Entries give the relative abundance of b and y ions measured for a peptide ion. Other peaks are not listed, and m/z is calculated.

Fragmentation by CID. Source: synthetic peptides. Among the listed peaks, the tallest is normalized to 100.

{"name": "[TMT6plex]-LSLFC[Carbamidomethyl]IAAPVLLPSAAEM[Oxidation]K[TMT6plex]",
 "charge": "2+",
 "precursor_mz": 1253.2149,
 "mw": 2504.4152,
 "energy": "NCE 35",
 "moz": [430.286,523.311,543.370,652.354,690.439,794.428,850.469,881.460,963.553,978.513,982.033,1034.591,1091.597,1105.628,1202.681,1204.681,1301.749,1303.749,1400.802,1414.833,1471.839,1527.917,1542.876,1655.960,1815.991,1963.059],
 "intensity": [2,2,4,2,7,2,12,2,20,29,4,29,12,100,4,14,9,4,59,11,20,23,16,4,5,2],
 "ion": ["b2","y2","b3","y3","b4","y5","b5","y6","b6","y7","y16²⁺","b7","y8","b8","b9","y9","b10","y10","y11","b11","y12","b12","y13","y14","y15","y16"]}

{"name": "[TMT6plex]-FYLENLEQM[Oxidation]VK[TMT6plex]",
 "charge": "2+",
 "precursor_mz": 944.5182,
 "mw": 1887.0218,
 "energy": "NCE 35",
 "moz": [376.276,377.239,475.344,540.302,622.380,653.386,750.438,782.429,879.481,896.472,992.565,1009.556,1106.608,1138.598,1235.650,1266.657,1348.734,1413.692,1511.798,1512.761],
 "intensity": [71,46,31,55,14,59,39,100,46,52,21,63,49,83,39,40,24,21,33,60],
 "ion": ["y1","b1","y2","b2","y3","b3","y4","b4","y5","b5","y6","b6","y7","b7","y8","b8","y9","b9","y10","b10"]}

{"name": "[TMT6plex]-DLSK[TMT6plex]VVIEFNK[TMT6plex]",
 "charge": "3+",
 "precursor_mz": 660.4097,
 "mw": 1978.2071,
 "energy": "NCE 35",
 "moz": [345.197,376.276,451.789,458.281,490.319,501.323,539.329,545.313,550.858,607.400,637.387,671.921,717.958,745.455,761.474,766.430,802.477,818.016,879.514,902.571,978.582,1001.640,1077.651,1100.708,1213.792,1342.835],
 "intensity": [19,19,36,8,25,97,2,5,87,100,56,76,7,22,14,47,28,38,55,21,22,3,6,3,2,3],
 "ion": ["b1","y1","b4²⁺","b2","y2","b5²⁺","y7²⁺","b3","b6²⁺","b7²⁺","y3","b8²⁺","y8²⁺","b9²⁺","y9²⁺","y4","b10²⁺","y10²⁺","y5","b4","y6","b5","y7","b6","b7","b8"]}

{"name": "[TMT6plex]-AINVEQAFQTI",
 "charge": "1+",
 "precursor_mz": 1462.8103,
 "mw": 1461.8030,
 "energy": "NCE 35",
 "moz": [414.291,528.334,627.403,756.445,884.504,955.541,1049.526,1102.609,1230.668,1331.716],
 "intensity": [3,12,20,41,51,75,1,80,100,57],
 "ion": ["b2","b3","b4","b5","b6","b7","y9","b8","b9","b10"]}

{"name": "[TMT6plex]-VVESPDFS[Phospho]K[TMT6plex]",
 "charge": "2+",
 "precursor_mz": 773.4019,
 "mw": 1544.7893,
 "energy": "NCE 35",
 "moz": [329.239,376.276,403.188,428.307,451.715,495.231,543.274,557.350,559.752,609.286,644.382,690.343,741.434,805.369,856.461,902.422,989.454,1003.530,1118.497,1170.528,1217.565],
 "intensity": [13,68,2,9,1,4,6,25,6,4,35,22,100,7,63,9,9,6,2,10,5],
 "ion": ["b1","y1","y4²⁺","b2","y5²⁺","y6²⁺","y2","b3","y7²⁺","y8²⁺","b4","y3","b5","y4","b6","y5","y6","b7","y7","b8","y8"]}

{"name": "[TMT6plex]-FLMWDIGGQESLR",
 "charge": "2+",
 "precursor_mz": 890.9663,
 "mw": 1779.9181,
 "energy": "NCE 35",
 "moz": [288.203,375.235,377.239,490.323,504.278,621.363,632.336,689.358,746.379,807.443,859.463,922.469,974.490,1035.553,1092.575,1149.596,1160.569,1277.655,1291.610,1404.694,1406.698,1493.730,1606.814],
 "intensity": [1,4,16,19,1,21,1,5,19,11,100,83,16,15,7,3,22,5,23,19,11,3,3],
 "ion": ["y2","y3","b1","b2","y4","b3","y5","y6","y7","b4","y8","b5","y9","b6","b7","b8","y10","b9","y11","y12","b10","b11","b12"]}

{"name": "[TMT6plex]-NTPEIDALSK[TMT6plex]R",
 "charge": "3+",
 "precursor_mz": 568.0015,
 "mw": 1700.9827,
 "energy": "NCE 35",
 "moz": [175.119,344.213,366.750,402.269,445.261,459.782,516.324,629.372,671.356,679.896,764.443,784.440,899.467,970.504],
 "intensity": [2,3,1,100,7,2,19,11,12,6,11,2,28,2],
 "ion": ["y1","b1","y4²⁺","y5²⁺","b2","y6²⁺","y7²⁺","y9²⁺","b4","y10²⁺","b10²⁺","b5","b6","b7"]}

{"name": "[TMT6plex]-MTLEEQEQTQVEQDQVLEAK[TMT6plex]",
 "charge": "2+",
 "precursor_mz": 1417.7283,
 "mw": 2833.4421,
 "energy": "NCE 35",
 "moz": [447.313,462.258,575.342,576.355,689.440,694.385,704.385,788.508,808.938,833.428,916.567,961.486,1001.518,1031.593,1066.039,1090.529,1130.561,1159.652,1187.103,1218.587,1237.627,1288.695,1319.635,1387.763,1447.694,1515.822,1546.762,1616.869,1675.805,1744.928,1803.863,1873.970,1918.890],
 "intensity": [25,13,20,34,52,1,55,20,1,57,76,50,1,43,2,79,2,48,3,78,2,100,39,59,55,19,70,56,42,26,17,19,63],
 "ion": ["y2","b2","b3","y3","y4","y10²⁺","b4","y5","y12²⁺","b5","y6","b6","y15²⁺","y7","y16²⁺","b7","y17²⁺","y8","y18²⁺","b8","y19²⁺","y9","b9","y10","b10","y11","b11","y12","b12","y13","b13","y14","b14"]}

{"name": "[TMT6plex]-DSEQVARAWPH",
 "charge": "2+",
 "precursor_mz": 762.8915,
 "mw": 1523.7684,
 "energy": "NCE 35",
 "moz": [253.130,333.677,345.197,369.196,418.730,432.229,439.209,508.272,510.246,543.791,547.281,561.272,590.797,636.830,666.347,685.357,689.330,737.384,788.399,836.453,859.436,964.511,1015.537,1086.574,1093.554,1180.586,1272.653,1369.706],
 "intensity": [16,2,52,3,2,5,8,20,5,28,7,28,10,100,26,72,67,56,13,15,16,31,11,15,8,39,52,39],
 "ion": ["y2","y5²⁺","b1","y6²⁺","y7²⁺","b2","y3","b7²⁺","y4","b8²⁺","y9²⁺","b3","y10²⁺","b9²⁺","y5","b10²⁺","b4","y6","b5","y7","b6","y8","b7","b8","y9","y10","b9","b10"]}

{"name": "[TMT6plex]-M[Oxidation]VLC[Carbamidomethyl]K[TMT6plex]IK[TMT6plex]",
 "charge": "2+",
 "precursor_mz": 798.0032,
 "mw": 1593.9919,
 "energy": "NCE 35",
 "moz": [376.276,377.206,476.274,489.360,503.828,560.370,589.358,610.369,846.618,1006.648,1106.647,1119.732,1218.801,1219.731],
 "intensity": [100,26,18,31,11,8,42,81,21,5,15,53,44,76],
 "ion": ["y1","b1","b2","y2","y4²⁺","y5²⁺","b3","b6²⁺","y3","y4","b5","y5","y6","b6"]}

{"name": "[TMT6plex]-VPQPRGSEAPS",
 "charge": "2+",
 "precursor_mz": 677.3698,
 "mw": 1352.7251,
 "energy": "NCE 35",
 "moz": [203.103,329.239,404.256,476.282,513.254,540.804,554.350,576.322,624.849,651.403,800.390,807.504,1025.501,1080.600,1151.637],
 "intensity": [2,31,3,1,2,31,8,13,7,2,7,1,100,2,4],
 "ion": ["y2","b1","b5²⁺","b7²⁺","y10²⁺","b8²⁺","b3","b9²⁺","b10²⁺","b4","y8","b5","y10","b8","b9"]}

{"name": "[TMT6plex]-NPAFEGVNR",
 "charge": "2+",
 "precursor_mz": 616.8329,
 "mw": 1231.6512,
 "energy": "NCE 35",
 "moz": [175.119,344.213,441.266,445.252,512.303,574.294,659.371,721.363,788.414,792.400,845.435,889.453,944.504,1058.547],
 "intensity": [2,44,3,47,15,5,16,10,44,5,17,100,13,13],
 "ion": ["y1","b1","b2","y4","b3","y5","b4","y6","b5","y7","b6","y8","b7","b8"]}

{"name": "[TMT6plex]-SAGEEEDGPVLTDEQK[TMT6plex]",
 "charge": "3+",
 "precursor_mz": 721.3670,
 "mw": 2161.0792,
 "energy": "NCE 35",
 "moz": [252.671,317.202,374.706,376.276,388.239,425.229,445.261,481.771,504.334,531.306,574.303,579.832,608.343,633.377,665.856,703.346,730.378,748.404,794.899,832.389,849.452,859.420,887.931,923.449,947.416,962.536,1004.437,1061.604,1158.657,1200.558,1313.642,1414.690,1529.717],
 "intensity": [1,5,2,74,3,13,2,41,60,2,10,24,18,37,11,47,14,59,2,31,100,5,2,2,28,33,77,2,2,48,18,5,2],
 "ion": ["y2²⁺","b1","y4²⁺","y1","b2","y5²⁺","b3","y6²⁺","y2","y7²⁺","b4","y8²⁺","y9²⁺","y3","y10²⁺","b5","y11²⁺","y4","y12²⁺","b6","y5","y13²⁺","y14²⁺","y15²⁺","b7","y6","b8","y7","y8","b10","b11","b12","b13"]}